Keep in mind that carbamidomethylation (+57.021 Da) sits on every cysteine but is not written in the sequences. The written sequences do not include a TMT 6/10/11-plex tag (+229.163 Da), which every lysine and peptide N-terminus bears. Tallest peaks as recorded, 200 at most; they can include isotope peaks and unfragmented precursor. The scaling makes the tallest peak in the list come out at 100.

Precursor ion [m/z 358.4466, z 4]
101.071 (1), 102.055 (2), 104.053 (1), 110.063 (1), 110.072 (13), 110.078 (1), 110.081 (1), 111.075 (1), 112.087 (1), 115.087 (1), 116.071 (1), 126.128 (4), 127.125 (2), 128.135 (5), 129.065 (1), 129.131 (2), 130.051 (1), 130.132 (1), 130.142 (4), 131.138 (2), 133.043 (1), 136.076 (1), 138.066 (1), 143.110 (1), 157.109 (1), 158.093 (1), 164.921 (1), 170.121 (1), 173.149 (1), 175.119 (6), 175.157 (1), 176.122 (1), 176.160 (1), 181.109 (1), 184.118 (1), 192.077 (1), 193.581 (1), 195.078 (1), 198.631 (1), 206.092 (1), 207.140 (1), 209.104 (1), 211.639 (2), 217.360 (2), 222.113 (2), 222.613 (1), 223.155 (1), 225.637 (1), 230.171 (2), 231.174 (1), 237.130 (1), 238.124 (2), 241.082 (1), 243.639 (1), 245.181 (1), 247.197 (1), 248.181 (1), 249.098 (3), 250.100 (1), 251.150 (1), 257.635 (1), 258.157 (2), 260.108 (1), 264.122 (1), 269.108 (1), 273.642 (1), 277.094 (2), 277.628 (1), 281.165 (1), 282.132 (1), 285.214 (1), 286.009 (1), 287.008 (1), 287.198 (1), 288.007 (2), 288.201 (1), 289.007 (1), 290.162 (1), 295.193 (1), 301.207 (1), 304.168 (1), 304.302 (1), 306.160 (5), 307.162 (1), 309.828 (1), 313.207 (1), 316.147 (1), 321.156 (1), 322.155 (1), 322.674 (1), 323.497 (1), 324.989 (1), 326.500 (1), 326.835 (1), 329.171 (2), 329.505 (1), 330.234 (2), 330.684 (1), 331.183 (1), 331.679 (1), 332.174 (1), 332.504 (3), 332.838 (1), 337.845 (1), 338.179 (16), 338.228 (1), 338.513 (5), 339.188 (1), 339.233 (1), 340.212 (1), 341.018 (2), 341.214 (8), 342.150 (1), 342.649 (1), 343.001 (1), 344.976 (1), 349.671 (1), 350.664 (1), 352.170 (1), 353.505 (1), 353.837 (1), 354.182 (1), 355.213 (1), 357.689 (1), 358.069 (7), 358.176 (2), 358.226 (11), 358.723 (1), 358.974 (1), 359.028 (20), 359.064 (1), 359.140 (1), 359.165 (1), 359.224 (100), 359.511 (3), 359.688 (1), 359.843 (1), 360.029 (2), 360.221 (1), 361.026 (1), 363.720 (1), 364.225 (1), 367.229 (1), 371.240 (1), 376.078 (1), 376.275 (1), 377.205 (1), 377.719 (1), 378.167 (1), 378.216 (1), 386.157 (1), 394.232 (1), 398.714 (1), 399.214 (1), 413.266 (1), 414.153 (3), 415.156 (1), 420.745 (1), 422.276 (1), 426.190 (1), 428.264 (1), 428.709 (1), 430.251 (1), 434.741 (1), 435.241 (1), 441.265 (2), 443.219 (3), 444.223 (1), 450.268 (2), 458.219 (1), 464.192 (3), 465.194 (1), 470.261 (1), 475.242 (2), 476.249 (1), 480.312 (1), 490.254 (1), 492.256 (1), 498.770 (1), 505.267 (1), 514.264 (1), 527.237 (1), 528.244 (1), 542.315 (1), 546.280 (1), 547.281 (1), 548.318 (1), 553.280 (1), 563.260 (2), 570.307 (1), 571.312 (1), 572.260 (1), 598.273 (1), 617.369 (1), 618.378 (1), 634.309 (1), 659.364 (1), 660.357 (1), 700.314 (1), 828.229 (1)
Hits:
#1 HLHHNAGIM[+15.9949]R (prob. 0.99)
Modifications: oxidation on M9
Elemental formula: C58[13C]4H100N21[15N]O15S
Calculated monoisotopic mass: 1429.7564 Da
Intensity explained: 17%
Backbone bonds with an ion: 9 of 9
From protein: Golgin B1 (Golgb1, G3V6A8)
Taxon: Rattus norvegicus
Observed mass: 1429.757 Da
Order not fixed by the main ion series: none
Identified fragments: 110.072 imm H | 175.119 y1 | 128.135 reporter | 130.142 reporter | 126.128 reporter | 127.125 reporter | 129.131 reporter | 131.138 reporter | 230.171 intact tag | 258.157 y2-64 | 428.264 y4-64 | 158.093 y1-17 | 617.369 b3 | 367.229 b1 | 434.741 b5(2+) | 377.719 b4(2+) | 322.155 y2 | 498.770 b7(2+) | 112.087 imm R-17 | 435.241 b5(2+) isotope | 111.075 imm H isotope | 480.312 b2 | 371.240 y3-64 | 492.256 y4 | 290.162 b5(3+) | 273.642 y5-17(2+) | 490.254 b7-17(2+) | 184.118 b1(2+) | 618.378 b3 isotope | 157.109 y1-18 | 231.174 intact tag isotope | 130.132 reporter | 339.233 a1 | 104.053 imm M | 176.122 y1 isotope | 470.261 b6(2+)

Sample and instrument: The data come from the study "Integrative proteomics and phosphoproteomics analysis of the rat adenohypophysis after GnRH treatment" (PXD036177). Sample origin: Rattus norvegicus. Proteins were digested with trypsin. Precursors were fragmented using HCD; instrument: Q Exactive HF.